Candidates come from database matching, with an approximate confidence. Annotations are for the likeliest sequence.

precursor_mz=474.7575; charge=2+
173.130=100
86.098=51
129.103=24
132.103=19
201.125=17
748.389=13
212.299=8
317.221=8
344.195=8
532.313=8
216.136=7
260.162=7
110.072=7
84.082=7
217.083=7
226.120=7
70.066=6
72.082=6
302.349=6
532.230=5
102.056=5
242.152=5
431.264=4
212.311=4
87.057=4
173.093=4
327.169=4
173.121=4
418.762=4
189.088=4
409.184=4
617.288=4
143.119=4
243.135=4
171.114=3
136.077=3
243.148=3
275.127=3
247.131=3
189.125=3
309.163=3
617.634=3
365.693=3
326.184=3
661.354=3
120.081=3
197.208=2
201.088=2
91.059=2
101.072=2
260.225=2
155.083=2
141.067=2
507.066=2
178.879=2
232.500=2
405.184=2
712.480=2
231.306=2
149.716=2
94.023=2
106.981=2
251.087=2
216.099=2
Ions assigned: y_1 = 132.103, y_2 = 189.125, y_3 = 317.221, y_4 = 431.264, y_4++ = 216.136, y_5 = 532.313, y_6 = 661.354, y_7 = 748.389, b_2 = 201.125, y_2-H2O = 171.114, y_7-H2O++ = 365.693, a_2 = 173.130, a_3 = 260.162, int. SE-CO = 189.088, int. TN = 216.099, int. SE = 217.083, int. NK = 243.148, int. TNK-H2O = 326.184, int. TNK = 344.195, imm. K-NH3 = 84.082, imm. L/I = 86.098, imm. N = 87.057, imm. E = 102.056
Interpretation: SLSETNKGL
ID confidence: 0.99
PTMs: none; Calculated monoisotopic mass: 947.4924 Da; Precursor mass error: +8.5 ppm; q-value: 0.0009; Source protein: Protein PRRC2C (PRRC2C, Q9Y520); Species: Homo sapiens; Neutral mass: 947.500 Da

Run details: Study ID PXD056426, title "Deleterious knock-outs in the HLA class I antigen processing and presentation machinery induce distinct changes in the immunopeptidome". The analysed material came from Homo sapiens. Experimental condition: strain: HAP1; material: cultured cells; extract: HLA class I immunopeptides (W6/32 immunoprecipitation). The peptides were measured without protease digestion. Spectra were acquired by HCD fragmentation; the instrument was Q Exactive HF.